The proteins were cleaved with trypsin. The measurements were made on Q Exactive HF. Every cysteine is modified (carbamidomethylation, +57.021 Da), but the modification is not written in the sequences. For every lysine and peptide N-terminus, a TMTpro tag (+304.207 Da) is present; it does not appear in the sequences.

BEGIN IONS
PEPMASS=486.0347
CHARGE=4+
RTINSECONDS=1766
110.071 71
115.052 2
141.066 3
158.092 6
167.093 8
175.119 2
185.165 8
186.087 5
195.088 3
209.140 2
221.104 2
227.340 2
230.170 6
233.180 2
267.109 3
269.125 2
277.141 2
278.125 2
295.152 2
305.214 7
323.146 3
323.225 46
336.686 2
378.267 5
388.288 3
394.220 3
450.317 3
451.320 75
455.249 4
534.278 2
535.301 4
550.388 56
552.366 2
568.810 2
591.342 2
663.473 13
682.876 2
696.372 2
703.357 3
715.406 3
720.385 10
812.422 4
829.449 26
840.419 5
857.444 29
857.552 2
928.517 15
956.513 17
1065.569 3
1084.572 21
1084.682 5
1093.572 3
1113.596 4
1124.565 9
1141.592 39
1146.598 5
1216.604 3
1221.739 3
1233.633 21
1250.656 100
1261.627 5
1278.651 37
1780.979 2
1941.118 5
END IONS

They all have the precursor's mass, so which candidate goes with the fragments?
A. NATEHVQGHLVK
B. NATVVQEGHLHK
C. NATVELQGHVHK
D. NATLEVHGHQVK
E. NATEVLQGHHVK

Option A. Number of matched b and y ions: 14 for A, 2 for B, 2 for C, 5 for D and 6 for E.

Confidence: 99%
Peak annotations:
H immonium 110.071
internal QG-CO 158.092
internal GH-CO 167.093
internal QG 186.087
internal GH 195.088
internal EH 267.109
tag ion 305.214
internal QGH 323.146
y1 451.320
b7-NH3 2+ 534.278
y2 550.388
b3 591.342
y3 663.473
b10 2+ 696.372
b4-NH3 703.357
b4 720.385
a5 829.449
b5-NH3 840.419
b5 857.444
y5 857.552
a6 928.517
b6 956.513
b7 1084.572
y7 1084.682
a8 1113.596
b8-NH3 1124.565
b8 1141.592
y8 1221.739
a9 1250.656
b9-NH3 1261.627
b9 1278.651
precursor 1941.118